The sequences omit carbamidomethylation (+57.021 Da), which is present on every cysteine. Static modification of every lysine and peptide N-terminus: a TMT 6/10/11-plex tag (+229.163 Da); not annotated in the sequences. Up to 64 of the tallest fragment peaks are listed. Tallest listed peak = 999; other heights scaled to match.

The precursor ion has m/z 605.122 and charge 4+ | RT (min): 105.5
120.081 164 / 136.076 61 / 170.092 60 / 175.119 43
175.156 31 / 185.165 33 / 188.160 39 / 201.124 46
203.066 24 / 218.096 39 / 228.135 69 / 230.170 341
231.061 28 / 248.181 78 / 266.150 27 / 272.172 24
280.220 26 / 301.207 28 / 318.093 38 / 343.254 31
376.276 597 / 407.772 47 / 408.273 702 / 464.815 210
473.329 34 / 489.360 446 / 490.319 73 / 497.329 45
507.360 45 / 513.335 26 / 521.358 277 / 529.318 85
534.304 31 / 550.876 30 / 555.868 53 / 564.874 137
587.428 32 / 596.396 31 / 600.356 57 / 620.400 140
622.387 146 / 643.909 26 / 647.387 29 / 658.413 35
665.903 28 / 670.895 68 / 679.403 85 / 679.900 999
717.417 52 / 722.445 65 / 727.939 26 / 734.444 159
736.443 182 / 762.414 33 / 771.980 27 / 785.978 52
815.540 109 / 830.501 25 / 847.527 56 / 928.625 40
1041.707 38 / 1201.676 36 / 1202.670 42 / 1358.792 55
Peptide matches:
- KLDILSN(+0.98)DLVINMLK (secure)
Mods: deamidation on N7 | Explained intensity: 76% | Backbone bonds with an ion: 13 of 14 | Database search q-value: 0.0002
Peak annotations:
120.081 164 (none) / 136.076 61 (none) / 170.092 60 (none) / 175.119 43 (none)
175.156 31 (none) / 185.165 33 (none) / 188.160 39 (none) / 201.124 46 (int. LS)
203.066 24 (int. SN(+0.98)) / 218.096 39 (none) / 228.135 69 (int. IN) / 230.170 341 (whole tag)
231.061 28 (int. N(+0.98)D) / 248.181 78 (none) / 266.150 27 (none) / 272.172 24 (none)
280.220 26 (none) / 301.207 28 (none) / 318.093 38 (int. SN(+0.98)D) / 343.254 31 (none)
376.276 597 (y1) / 407.772 47 (none) / 408.273 702 (b3 2+) / 464.815 210 (b4 2+)
473.329 34 (none) / 489.360 446 (y2) / 490.319 73 (none) / 497.329 45 (none)
507.360 45 (none) / 513.335 26 (none) / 521.358 277 (b5 2+) / 529.318 85 (none)
534.304 31 (none) / 550.876 30 (none) / 555.868 53 (b6-H2O 2+) / 564.874 137 (b6 2+)
587.428 32 (b1) / 596.396 31 (none) / 600.356 57 (none) / 620.400 140 (y3)
622.387 146 (b7 2+) / 643.909 26 (none) / 647.387 29 (none) / 658.413 35 (none)
665.903 28 (none) / 670.895 68 (b8-H2O 2+) / 679.403 85 (none) / 679.900 999 (b8 2+)
717.417 52 (y4-NH3) / 722.445 65 (none) / 727.939 26 (none) / 734.444 159 (y4)
736.443 182 (b9 2+) / 762.414 33 (none) / 771.980 27 (none) / 785.978 52 (b10 2+)
815.540 109 (b3) / 830.501 25 (y5-NH3) / 847.527 56 (y5) / 928.625 40 (b4)
1041.707 38 (b5) / 1201.676 36 (none) / 1202.670 42 (none) / 1358.792 55 (b8)

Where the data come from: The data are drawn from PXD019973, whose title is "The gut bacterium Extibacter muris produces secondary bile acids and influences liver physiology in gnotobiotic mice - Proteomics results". The sample was obtained from Mus musculus. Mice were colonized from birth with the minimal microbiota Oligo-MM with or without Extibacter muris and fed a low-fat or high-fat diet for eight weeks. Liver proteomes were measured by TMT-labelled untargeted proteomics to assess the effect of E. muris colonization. Sample conditions: material: liver. The digestion used trypsin. Measured on Q Exactive HF.